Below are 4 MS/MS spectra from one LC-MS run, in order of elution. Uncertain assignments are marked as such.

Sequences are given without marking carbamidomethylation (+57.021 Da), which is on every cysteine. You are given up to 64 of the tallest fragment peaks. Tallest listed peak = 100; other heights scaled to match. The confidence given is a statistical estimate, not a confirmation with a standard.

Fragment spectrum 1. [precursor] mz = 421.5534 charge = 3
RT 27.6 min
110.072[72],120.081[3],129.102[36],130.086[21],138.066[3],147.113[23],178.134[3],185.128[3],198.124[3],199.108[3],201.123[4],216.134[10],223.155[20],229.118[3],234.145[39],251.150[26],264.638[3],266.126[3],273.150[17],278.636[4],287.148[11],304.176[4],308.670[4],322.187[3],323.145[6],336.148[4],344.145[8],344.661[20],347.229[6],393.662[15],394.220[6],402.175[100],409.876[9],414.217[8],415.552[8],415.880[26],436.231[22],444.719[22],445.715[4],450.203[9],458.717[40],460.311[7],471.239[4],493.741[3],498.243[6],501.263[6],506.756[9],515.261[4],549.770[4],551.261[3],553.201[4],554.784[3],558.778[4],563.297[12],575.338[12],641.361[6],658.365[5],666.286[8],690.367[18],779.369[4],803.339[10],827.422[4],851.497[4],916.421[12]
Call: HLANHDDLISK (prob. 99%)
Organism: Homo sapiens | Stretches of unproven order: none
Peak annotations:
| m/z | ion |
|---|---|
| 110.072 | immonium H |
| 129.102 | y_1-H2O |
| 130.086 | y_1-NH3 |
| 147.113 | y_1 |
| 185.128 | internal LA |
| 201.123 | internal IS |
| 216.134 | y_2-H2O |
| 223.155 | a_2 |
| 229.118 | internal DL |
| 234.145 | y_2 |
| 251.150 | b_2 |
| 278.636 | b_5-NH3++ |
| 287.148 | b_5++ |
| 304.176 | b_3-H2O |
| 322.187 | b_3 |
| 323.145 | internal ANH |
| 336.148 | b_6-NH3++ |
| 344.145 | internal DDL |
| 344.661 | b_6++ |
| 347.229 | y_3 |
| 393.662 | b_7-NH3++ |
| 402.175 | b_7++ |
| 414.217 | y_7++ |
| 415.552 | p-H2O+++ |
| 415.880 | p-NH3+++ |
| 436.231 | b_4 |
| 450.203 | b_8-NH3++ |
| 458.717 | b_8++ |
| 460.311 | y_4 |
| 471.239 | y_8++ |
| 498.243 | y_9-NH3++ |
| 506.756 | y_9++ |
| 515.261 | b_9++ |
| 549.770 | b_10-H2O++ |
| 554.784 | y_10-NH3++ |
| 558.778 | b_10++ |
| 563.297 | y_10++ |
| 575.338 | y_5 |
| 690.367 | y_6 |
| 803.339 | b_7 |
| 827.422 | y_7 |
| 916.421 | b_8 |

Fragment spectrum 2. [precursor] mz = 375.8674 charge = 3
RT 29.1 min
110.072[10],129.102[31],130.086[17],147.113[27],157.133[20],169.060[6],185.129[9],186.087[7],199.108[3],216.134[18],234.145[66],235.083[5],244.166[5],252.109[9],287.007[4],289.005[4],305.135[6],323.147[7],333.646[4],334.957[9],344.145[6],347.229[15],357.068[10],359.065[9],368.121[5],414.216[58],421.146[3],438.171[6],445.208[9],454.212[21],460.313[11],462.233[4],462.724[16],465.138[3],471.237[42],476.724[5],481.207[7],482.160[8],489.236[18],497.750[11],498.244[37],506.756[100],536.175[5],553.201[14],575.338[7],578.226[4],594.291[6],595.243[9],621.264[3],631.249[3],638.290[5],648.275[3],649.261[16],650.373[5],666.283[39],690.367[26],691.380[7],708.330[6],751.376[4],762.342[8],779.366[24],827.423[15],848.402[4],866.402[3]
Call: LANHDDLISK (prob. 99%)
Organism: Homo sapiens | Stretches of unproven order: none
Peak annotations:
| m/z | ion |
|---|---|
| 110.072 | immonium H |
| 129.102 | y_1-H2O |
| 130.086 | y_1-NH3 |
| 147.113 | y_1 |
| 157.133 | a_2 |
| 185.129 | b_2 |
| 186.087 | internal AN |
| 216.134 | y_2-H2O |
| 234.145 | y_2 |
| 252.109 | internal NH |
| 323.147 | internal ANH |
| 333.646 | b_6++ |
| 344.145 | internal DDL |
| 347.229 | y_3 |
| 368.121 | internal HDD |
| 414.216 | y_7++ |
| 438.171 | internal ANHD |
| 460.313 | y_4 |
| 462.233 | y_8-H2O++ |
| 462.724 | y_8-NH3++ |
| 471.237 | y_8++ |
| 481.207 | internal HDDL |
| 482.160 | internal NHDD |
| 497.750 | y_9-H2O++ |
| 498.244 | y_9-NH3++ |
| 506.756 | y_9++ |
| 575.338 | y_5 |
| 638.290 | a_6 |
| 648.275 | b_6-H2O |
| 649.261 | b_6-NH3 |
| 666.283 | b_6 |
| 690.367 | y_6 |
| 751.376 | a_7 |
| 762.342 | b_7-NH3 |
| 779.366 | b_7 |
| 827.423 | y_7 |

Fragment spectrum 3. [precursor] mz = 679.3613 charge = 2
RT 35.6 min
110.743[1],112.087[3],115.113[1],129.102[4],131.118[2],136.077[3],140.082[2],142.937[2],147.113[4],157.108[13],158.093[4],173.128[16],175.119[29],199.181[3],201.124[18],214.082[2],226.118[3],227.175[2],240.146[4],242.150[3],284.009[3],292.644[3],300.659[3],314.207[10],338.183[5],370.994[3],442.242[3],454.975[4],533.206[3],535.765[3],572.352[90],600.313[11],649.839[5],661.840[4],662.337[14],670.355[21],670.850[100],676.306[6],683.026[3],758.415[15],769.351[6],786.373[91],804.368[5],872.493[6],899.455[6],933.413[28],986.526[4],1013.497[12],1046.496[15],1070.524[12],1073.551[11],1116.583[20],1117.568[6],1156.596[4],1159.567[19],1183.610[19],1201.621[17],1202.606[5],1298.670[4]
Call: [Carbamyl]-LQSSLTLFSYR (prob. 55%)
Peak annotations:
| m/z | ion |
|---|---|
| 112.087 | immonium R-NH3 |
| 129.102 | a_1 |
| 136.077 | immonium Y |
| 157.108 | y_1-H2O |
| 158.093 | y_1-NH3 |
| 175.119 | y_1 |
| 338.183 | y_2 |
| 670.355 | p-H2O++ |
| 670.850 | p-NH3++ |
| 986.526 | y_8 |
| 1073.551 | y_9 |
| 1183.610 | b_10 |
| 1201.621 | y_10 |

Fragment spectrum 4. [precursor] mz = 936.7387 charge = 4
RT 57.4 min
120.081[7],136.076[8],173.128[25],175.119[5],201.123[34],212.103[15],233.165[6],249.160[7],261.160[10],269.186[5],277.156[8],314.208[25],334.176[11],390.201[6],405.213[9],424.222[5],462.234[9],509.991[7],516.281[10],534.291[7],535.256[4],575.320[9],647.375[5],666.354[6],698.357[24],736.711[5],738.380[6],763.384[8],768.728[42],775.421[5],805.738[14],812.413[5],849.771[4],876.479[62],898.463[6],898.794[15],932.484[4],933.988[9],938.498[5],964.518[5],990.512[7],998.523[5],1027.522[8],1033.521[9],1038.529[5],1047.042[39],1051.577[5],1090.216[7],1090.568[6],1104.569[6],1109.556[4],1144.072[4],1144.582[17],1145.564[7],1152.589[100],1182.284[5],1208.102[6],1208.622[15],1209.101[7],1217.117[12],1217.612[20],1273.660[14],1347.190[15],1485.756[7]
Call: SIIYGLQYLFLEPNPEDPLNKEAAEVLQNNRR (prob. 90%)
Organism: Homo sapiens | Stretches of unproven order: S1-I2, Y4-G5, P13-N14, P18-R31
Peak annotations:
| m/z | ion |
|---|---|
| 120.081 | immonium F |
| 136.076 | immonium Y |
| 173.128 | a_2 |
| 175.119 | y_1 |
| 201.123 | b_2 |
| 212.103 | internal PN |
| 233.165 | internal LF-CO |
| 249.160 | internal IY-CO |
| 261.160 | internal LF |
| 277.156 | internal IY |
| 314.208 | b_3 |
| 334.176 | internal IYG |
| 390.201 | internal FLE |
| 405.213 | internal LQY |
| 424.222 | internal YLF |
| 462.234 | internal YGLQ |
| 516.281 | b_5-H2O |
| 534.291 | b_5 |
| 647.375 | b_6 |
| 698.357 | y_18+++ |
| 768.728 | y_20+++ |
| 876.479 | y_15++ |
| 898.463 | y_23+++ |
| 898.794 | y_23+++ 13C |
| 932.484 | p-NH3++++ |
| 933.988 | y_16++ |
| 938.498 | b_8 |
| 990.512 | y_25+++ |
| 998.523 | y_17++ |
| 1038.529 | y_18-NH3++ |
| 1047.042 | y_18++ |
| 1051.577 | b_9 |
| 1144.072 | y_20-NH3++ |
| 1152.589 | y_20++ |
| 1208.102 | y_21-H2O++ |
| 1217.117 | y_21++ |
| 1217.612 | y_21++ 13C |
| 1273.660 | y_22++ |
| 1347.190 | y_23++ |

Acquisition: The analysed material came from Homo sapiens. Fragmentation used: HCD.